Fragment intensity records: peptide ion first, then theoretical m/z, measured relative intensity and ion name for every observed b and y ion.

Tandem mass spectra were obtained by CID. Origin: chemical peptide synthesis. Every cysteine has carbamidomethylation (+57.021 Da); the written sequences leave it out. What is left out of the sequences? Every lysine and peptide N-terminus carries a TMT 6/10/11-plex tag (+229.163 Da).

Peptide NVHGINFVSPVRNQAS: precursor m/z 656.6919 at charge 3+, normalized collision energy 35
290.674 7 b3++
319.185 15 b4++
344.213 4 b1
375.727 17 b5++
386.209 4 y7++
419.188 4 y4
429.725 4 y8++
432.748 76 b6++
443.282 11 b2
479.259 7 y9++
506.282 98 b7++
552.793 2 y10++
555.817 72 b8++
575.290 9 y5
580.340 22 b3
599.333 59 b9++
609.815 4 y11++
637.362 15 b4
647.859 4 b10++
666.357 4 y12++
674.358 7 y6
694.868 4 y13++
697.393 9 b11++
750.446 11 b5
771.411 59 y7
775.444 11 b12++
812.931 13 y15++
832.465 9 b13++
858.443 100 y8
864.489 4 b6
896.494 30 b14++
957.511 30 y9
1104.580 7 y10
1110.626 2 b8
1218.623 7 y11

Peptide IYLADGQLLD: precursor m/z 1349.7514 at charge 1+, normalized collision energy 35
506.318 13 b2
619.402 20 b3
690.439 18 b4
805.466 100 b5
862.487 10 b6
990.546 65 b7
1007.504 4 y9
1103.630 84 b8
1216.714 80 b9

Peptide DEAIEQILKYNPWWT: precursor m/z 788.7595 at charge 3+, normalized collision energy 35
306.145 2 y2
545.277 1 b3
589.277 14 y4
658.361 2 b4
703.320 6 y5
749.948 56 b9++
831.479 41 b10++
866.383 6 y6
888.501 100 b11++
915.462 4 b6
937.027 1 b12++
946.019 2 y13++
1028.546 2 b7
1030.067 53 b13++

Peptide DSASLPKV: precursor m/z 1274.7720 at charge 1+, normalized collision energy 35
432.229 3 b2
475.344 4 y2
503.266 5 b3
572.397 100 y3
590.298 15 b4
685.481 22 y4
703.382 27 b5
772.513 12 y5
800.435 2 b6
843.550 4 y6
930.582 68 y7
1157.693 36 b7

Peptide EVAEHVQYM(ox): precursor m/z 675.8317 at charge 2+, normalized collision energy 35
329.117 12 y2
359.213 2 b1
398.214 31 b5++
447.748 21 b6++
457.175 6 y3
458.281 3 b2
511.777 100 b7++
529.318 4 b3
556.244 3 y4
593.309 81 b8++
658.361 18 b4
693.302 3 y5
795.420 27 b5
893.382 4 y7
894.488 39 b6
992.451 1 y8
1022.547 18 b7
1185.610 1 b8

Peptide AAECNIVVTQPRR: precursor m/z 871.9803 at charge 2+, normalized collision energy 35
301.207 9 b1
372.244 13 b2
428.273 4 y3
501.287 35 b3
621.840 17 y10++
657.379 9 y5
661.318 9 b4
686.362 4 y11++
721.880 17 y12++
756.448 13 y6
775.361 35 b5
784.924 100 b12++
855.516 30 y7
888.445 26 b6
968.600 4 y8
987.513 35 b7
1086.582 43 b8
1187.629 13 b9
1242.674 22 y10
1315.688 22 b10
1568.842 78 b12

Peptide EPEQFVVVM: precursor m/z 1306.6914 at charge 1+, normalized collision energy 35
585.308 7 b3
713.367 14 b4
860.435 34 b5
948.486 4 y8
959.504 63 b6
1058.572 98 b7
1157.640 100 b8